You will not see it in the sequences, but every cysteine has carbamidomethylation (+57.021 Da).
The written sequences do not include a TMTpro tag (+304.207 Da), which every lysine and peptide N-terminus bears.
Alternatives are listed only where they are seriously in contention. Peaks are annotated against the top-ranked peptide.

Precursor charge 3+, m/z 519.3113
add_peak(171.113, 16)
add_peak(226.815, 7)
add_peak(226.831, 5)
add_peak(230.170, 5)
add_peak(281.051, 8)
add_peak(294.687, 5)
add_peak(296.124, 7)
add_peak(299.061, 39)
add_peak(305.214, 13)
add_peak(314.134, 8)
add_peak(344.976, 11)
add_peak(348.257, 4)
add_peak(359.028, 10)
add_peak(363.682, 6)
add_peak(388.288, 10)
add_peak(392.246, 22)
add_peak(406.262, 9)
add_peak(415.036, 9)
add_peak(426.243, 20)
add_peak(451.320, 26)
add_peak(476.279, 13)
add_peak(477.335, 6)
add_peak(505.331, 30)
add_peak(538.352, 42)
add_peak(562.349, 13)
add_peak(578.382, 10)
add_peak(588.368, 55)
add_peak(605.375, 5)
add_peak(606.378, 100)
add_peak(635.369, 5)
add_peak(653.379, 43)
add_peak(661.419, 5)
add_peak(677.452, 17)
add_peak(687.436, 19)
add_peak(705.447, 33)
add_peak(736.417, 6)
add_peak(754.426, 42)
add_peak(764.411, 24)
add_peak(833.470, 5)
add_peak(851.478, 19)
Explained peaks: 451.320 = y1, 538.352 = y2, 653.379 = y3, 754.426 = y4, 851.478 = y5, 426.243 = y5^2, 392.246 = b1, 505.331 = b2, 606.378 = b3, 705.447 = b4, 635.369 = y3-H2O, 736.417 = y4-H2O, 833.470 = y5-H2O, 588.368 = b3-H2O, 687.436 = b4-H2O, 477.335 = a2, 578.382 = a3, 677.452 = a4, 296.124 = int PTD-H2O, 314.134 = int PTD, 305.214 = intact tag
Assignment: SLTVPTDSK
Estimated probability: 99%
Alternative assignments: none in contention
Modifications: only the fixed ones; Elemental formula: C56[13C]14H120N12[15N]4O22; Monoisotopic mass: 1554.9114 Da; Mass error: +0.4 ppm; Explained intensity: 72%; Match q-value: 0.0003; Protein: UDP-3-O-acylglucosamine N-acyltransferase (lpxD, Q6MPA8); Organism: Bdellovibrio bacteriovorus; Neutral mass: 1554.912 Da; Order taken from the database: none

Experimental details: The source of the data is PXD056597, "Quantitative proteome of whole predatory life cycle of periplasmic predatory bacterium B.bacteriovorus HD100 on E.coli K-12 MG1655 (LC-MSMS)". The sample was obtained from Bdellovibrio bacteriovorus HD100. Recorded for this sample: strain: HD100 and K-12 MG1655; material: cell pellet; genotype: wild type; medium: Ca/HEPES buffer. The digest was prepared with trypsin. Instrument | Orbitrap Fusion Lumos.